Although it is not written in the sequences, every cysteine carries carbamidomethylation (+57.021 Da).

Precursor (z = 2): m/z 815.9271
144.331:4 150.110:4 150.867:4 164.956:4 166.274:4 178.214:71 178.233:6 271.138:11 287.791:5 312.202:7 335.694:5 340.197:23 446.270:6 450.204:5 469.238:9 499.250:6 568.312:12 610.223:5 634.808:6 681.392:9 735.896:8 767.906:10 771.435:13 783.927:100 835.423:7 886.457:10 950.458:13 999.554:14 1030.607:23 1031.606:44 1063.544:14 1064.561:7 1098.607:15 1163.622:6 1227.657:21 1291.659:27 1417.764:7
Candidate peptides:
  PK(+114.04)EVIDM(+15.99)ELSALR - almost certain, 99%
Modifications: a diglycine remnant of ubiquitin on K2 and oxidation on M7
Formula: C69H119N19O24S
Matched intensity: 53%
Cleavages seen: 6 of 12
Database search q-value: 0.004
Protein: E3 ubiquitin-protein ligase RNF213 (RNF213, Q63HN8)
Taxon: Homo sapiens
Specificity: one end was not made by the enzyme
Order not fixed by the main ion series: P1-K2, M7-L9, S10-R13
What each peak is: y4 at 446.270; y7 at 835.423; y8 at 950.458; y9 at 1063.544; y11 at 1291.659; b2 at 340.197; b3 at 469.238; b4 at 568.312; b5 at 681.392; y6-18^2 at 335.694; y7-64 at 771.435; y8-64 at 886.457; y10-64 at 1098.607; y11-64 at 1227.657; a2 at 312.202; precursor-64^2 at 783.927

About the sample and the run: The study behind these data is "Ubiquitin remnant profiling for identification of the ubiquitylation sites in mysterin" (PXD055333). The sample derives from Homo sapiens. Experimental condition: strain: HEK293T; material: cells; genotype: mysterin wild type overexpression; extract: K-ε-GG ubiquitin remnant peptide enrichment. Peptides were generated by digestion with trypsin. The spectra come from Orbitrap Fusion Lumos, and fragmentation was by HCD.